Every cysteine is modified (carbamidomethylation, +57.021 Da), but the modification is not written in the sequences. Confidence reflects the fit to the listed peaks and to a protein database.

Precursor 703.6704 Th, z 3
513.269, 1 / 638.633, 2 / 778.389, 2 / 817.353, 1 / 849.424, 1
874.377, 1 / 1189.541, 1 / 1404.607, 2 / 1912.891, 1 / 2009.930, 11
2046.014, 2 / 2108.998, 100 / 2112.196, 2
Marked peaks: 513.269 [b5], 778.389 [y6], 849.424 [y7], 1189.541 [b10], 1912.891 [y16], 2009.930 [y17], 2108.998 [prec]
Best match: VPQSTK[hydroxyisobutyryl]AEM[Oxidation]DAAVESCKR (doubtful)
Neutral mass: 2107.989 Da

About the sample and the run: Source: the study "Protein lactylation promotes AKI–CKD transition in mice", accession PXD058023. The specimen is from Mus musculus. Sample details: material: kidney. enzyme=trypsin. Data were collected on timsTOF Pro. Charge deconvolution was applied to those fragments whose charge was readable.